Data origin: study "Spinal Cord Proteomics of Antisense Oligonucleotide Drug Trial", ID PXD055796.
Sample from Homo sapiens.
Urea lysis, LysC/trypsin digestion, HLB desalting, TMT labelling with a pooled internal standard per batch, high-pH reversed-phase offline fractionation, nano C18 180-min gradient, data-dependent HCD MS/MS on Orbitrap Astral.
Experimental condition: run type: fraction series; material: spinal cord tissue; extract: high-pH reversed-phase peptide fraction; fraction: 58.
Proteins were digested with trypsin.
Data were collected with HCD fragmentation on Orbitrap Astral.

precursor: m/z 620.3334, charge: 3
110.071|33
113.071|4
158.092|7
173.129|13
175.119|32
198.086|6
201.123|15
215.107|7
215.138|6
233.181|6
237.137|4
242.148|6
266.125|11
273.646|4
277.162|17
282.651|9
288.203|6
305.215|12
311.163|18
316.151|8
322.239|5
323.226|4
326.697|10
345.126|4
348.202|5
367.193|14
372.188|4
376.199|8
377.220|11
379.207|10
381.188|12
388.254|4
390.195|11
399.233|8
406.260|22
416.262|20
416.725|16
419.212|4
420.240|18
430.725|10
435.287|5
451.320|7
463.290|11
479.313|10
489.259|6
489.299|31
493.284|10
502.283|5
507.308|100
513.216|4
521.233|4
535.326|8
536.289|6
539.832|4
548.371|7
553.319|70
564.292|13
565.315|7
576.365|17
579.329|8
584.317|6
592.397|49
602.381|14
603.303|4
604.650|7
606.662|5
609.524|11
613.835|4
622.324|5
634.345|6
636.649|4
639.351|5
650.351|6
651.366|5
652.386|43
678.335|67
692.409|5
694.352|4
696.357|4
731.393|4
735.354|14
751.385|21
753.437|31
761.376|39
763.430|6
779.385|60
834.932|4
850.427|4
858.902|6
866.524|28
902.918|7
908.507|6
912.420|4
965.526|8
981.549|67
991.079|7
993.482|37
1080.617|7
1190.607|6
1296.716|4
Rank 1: [+304.2071]-DSGGGTVDLTVHQIR (99%)
Modifications: a TMTpro tag on the N-terminus
Chemical formula: C72[13C]7H132N22[15N]2O27
Theoretical neutral mass: 1857.9869 Da
Error: -4.6 ppm
Matched intensity: 54%
Bond coverage: 12 of 14
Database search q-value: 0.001
Protein match: Heat shock 70 kDa protein 12A (HSPA12A, O43301)
Termini: one end was not made by the enzyme
Identified fragments: y1 175.119, y2 288.203, y3 416.262, y4 553.319, y4^2 277.162, y5 652.386, y5^2 326.697, y6 753.437, y6^2 377.220, y7 866.524, y8 981.549, y9 1080.617, b1 420.240, b3 564.292, b5 678.335, b6 779.385, b8 993.482, y1-NH3 158.092, y3-NH3 399.233, y4-NH3 536.289, y12-H2O^2 639.351, b2-H2O 489.259, b4-H2O 603.303, b6-H2O 761.376, a6 751.385, int TV-CO 173.129, int TV 201.123, int LT 215.138, int QI 242.148, int HQ 266.125, int TVD 316.151, int HQI 379.207, imm H 110.071, cleaved tag 305.215